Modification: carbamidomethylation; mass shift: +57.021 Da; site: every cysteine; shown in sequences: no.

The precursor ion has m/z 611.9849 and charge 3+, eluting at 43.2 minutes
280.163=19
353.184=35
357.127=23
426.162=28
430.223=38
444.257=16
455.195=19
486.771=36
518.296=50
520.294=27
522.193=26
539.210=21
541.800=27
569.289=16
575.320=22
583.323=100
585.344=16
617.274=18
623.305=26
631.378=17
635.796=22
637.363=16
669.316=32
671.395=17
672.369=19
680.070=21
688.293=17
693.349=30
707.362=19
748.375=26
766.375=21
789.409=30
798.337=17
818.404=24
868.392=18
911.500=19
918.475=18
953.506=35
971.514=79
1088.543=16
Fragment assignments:
575.32,y4
672.37,y5
971.51,y8
583.32,y10^2
455.20,b5
669.32,b7
766.38,b8
953.51,y8-H2O
748.38,b8-H2O
623.31,int(PPTTPE)
Best match: DGPNALTPPPTTPEWIK (0.90)
Formula: C84H128N20O26
Share of listed intensity explained: 35%
Backbone bonds with an ion: 6 of 16
Measured neutral mass: 1832.933 Da
Stretches of unproven order: D1-A5, L6-T7, P10-T12, E14-K17

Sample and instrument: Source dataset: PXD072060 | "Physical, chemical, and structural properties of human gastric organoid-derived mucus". Organisms in this study: Homo sapiens and Sus scrofa domesticus. Cleaved with trypsin. MS used: Bruker Daltonics timsTOF series.